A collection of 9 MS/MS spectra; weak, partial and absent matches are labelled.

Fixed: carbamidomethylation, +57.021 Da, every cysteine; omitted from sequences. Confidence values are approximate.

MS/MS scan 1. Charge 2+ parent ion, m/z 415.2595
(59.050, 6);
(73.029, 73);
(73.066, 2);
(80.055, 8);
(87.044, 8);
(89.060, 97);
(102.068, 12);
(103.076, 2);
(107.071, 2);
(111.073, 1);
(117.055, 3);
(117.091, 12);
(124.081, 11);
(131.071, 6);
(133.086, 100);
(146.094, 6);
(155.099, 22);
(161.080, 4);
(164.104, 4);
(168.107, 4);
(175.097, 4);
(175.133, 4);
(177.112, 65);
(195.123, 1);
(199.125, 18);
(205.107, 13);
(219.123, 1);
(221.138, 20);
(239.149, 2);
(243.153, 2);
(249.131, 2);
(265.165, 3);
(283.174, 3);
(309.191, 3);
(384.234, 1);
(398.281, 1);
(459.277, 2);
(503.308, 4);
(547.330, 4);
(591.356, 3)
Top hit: unknown

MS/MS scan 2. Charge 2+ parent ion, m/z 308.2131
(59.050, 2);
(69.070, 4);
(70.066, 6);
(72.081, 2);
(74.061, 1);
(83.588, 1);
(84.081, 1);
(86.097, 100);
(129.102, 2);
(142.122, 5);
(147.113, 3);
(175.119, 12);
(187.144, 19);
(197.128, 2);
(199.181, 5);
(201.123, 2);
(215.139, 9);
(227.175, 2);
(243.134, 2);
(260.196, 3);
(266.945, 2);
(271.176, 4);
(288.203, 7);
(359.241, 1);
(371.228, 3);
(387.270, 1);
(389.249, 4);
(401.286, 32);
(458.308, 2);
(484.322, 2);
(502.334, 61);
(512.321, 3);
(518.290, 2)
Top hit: no confident match

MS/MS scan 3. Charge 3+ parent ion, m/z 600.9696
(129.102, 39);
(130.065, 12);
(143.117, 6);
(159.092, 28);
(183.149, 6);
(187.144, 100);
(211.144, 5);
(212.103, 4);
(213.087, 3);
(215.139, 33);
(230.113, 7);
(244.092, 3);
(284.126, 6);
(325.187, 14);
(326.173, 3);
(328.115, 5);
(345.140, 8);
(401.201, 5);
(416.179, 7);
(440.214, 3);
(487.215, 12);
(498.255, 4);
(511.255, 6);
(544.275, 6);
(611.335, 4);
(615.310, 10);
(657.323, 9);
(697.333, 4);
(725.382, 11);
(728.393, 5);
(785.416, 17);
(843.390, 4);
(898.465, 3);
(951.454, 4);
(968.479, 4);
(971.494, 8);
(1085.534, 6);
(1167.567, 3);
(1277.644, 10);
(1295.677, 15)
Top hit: none found

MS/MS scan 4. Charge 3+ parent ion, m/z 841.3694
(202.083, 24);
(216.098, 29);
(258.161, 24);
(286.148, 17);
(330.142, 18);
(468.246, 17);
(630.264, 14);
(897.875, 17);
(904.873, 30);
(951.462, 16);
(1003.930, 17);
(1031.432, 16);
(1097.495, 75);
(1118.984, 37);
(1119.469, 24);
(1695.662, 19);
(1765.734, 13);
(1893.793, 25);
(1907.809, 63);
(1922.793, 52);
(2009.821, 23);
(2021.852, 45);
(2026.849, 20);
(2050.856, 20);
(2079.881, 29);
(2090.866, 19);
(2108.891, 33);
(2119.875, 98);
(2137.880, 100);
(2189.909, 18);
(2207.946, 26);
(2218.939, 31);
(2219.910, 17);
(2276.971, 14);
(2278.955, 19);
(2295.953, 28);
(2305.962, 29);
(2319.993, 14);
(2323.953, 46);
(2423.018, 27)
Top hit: none found

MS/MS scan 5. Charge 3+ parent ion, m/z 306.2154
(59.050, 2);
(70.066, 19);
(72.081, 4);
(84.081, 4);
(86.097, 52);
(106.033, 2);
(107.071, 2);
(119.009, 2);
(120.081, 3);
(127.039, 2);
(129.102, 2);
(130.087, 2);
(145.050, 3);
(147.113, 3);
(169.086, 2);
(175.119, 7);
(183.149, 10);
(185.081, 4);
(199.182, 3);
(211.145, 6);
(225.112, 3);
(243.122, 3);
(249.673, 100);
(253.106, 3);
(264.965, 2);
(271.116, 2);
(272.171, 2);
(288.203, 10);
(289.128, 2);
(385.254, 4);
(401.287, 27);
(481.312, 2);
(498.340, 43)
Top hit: no peptide assigned

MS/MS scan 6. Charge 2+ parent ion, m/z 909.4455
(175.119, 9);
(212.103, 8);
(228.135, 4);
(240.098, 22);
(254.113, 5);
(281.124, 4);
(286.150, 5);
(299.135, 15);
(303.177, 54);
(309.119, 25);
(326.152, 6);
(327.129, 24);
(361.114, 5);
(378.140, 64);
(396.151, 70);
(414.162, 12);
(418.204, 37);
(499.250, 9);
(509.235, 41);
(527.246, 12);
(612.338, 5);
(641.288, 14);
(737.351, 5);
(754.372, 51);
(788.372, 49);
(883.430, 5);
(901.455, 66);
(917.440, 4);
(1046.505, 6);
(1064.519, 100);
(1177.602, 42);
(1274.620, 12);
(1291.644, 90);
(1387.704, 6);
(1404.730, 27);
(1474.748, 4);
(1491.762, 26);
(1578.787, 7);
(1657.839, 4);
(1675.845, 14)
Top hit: unassigned

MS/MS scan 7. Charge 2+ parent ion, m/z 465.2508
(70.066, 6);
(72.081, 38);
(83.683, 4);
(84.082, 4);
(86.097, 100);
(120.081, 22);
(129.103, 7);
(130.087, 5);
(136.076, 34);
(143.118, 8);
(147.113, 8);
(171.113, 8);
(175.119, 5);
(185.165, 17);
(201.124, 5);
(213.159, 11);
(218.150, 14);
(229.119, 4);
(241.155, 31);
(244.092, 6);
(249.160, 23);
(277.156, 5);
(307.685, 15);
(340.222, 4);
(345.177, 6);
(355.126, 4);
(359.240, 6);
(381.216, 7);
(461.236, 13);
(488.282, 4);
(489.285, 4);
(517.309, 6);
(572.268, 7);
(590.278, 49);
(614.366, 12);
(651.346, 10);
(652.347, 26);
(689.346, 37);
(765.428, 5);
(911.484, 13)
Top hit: no reliable match

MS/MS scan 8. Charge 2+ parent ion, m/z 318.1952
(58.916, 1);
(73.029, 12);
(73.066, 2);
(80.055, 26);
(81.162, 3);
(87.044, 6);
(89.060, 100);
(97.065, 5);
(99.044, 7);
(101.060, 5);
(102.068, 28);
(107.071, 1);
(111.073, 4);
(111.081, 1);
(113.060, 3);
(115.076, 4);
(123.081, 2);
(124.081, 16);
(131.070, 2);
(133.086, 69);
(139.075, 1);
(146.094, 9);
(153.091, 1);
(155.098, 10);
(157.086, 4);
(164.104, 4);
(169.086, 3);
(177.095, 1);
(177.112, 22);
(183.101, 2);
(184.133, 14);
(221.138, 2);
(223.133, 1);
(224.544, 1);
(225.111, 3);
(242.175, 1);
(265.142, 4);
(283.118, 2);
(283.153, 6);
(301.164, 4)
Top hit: unassigned

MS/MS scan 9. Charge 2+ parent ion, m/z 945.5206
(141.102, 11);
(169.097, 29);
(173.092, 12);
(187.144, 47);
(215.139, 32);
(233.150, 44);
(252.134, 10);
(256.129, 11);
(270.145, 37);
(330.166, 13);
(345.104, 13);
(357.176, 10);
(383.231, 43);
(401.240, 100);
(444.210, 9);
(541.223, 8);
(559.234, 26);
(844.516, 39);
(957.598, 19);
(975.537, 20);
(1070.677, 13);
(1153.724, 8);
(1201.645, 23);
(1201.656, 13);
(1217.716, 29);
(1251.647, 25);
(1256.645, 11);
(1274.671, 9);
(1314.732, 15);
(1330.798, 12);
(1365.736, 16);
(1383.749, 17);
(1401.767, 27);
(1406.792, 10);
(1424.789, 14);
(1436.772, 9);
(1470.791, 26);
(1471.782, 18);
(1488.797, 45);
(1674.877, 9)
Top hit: unidentified

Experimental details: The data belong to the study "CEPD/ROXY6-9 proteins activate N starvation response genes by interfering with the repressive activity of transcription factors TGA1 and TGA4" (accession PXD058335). The sample comes from Arabidopsis thaliana. The protein sample was treated with trypsin for digestion. Spectra were acquired on Q Exactive HF. The software merged each recognised isotope cluster into one peak at charge 1.